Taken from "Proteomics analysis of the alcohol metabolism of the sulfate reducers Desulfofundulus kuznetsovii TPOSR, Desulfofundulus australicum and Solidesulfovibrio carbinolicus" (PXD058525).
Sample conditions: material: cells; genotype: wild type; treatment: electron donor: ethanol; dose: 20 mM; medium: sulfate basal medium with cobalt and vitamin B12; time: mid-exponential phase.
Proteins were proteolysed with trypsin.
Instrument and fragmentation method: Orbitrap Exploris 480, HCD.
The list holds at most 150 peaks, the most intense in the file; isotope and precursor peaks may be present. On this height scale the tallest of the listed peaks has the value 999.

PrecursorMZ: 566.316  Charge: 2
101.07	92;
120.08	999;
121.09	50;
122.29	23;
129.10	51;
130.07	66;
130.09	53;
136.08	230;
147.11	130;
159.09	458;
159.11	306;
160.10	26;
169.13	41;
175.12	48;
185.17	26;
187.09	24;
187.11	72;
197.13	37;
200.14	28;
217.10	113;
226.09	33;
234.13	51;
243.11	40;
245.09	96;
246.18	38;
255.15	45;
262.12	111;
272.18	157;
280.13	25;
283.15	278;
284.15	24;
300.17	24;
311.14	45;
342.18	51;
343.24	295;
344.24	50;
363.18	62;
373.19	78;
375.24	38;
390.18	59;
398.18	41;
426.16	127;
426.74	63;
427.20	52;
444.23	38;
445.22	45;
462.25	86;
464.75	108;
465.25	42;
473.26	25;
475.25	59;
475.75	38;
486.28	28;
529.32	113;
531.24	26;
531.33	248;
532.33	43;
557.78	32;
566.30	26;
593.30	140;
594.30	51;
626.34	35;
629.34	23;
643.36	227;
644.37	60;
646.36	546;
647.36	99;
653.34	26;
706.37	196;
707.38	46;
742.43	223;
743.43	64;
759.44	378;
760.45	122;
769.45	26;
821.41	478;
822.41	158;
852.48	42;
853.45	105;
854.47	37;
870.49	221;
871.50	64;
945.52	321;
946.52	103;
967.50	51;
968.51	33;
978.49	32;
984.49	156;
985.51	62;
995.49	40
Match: SVWLDGVLSR (confidence 0.99)
Modified residues: none; Chemical formula: C51H82N14O15; Calculated monoisotopic mass: 1130.6084 Da; Bonds covered: 7 of 9; Residues whose order the peaks leave open: S1-V2, G6-V7
Fragment ions: 159.09 [imm. W], 159.11 [a2], 160.10 [imm. W iso1], 175.12 [y1], 187.11 [b2], 373.19 [b3], 375.24 [y3], 464.75 [y8-NH3²⁺], 465.25 [y8-NH3²⁺ iso1], 473.26 [y8²⁺], 486.28 [b4], 531.33 [y5], 532.33 [y5 iso1], 629.34 [y6-NH3], 646.36 [y6], 647.36 [y6 iso1], 759.44 [y7], 760.45 [y7 iso1], 852.48 [b8-H2O], 870.49 [b8], 871.50 [b8 iso1], 945.52 [y8], 946.52 [y8 iso1]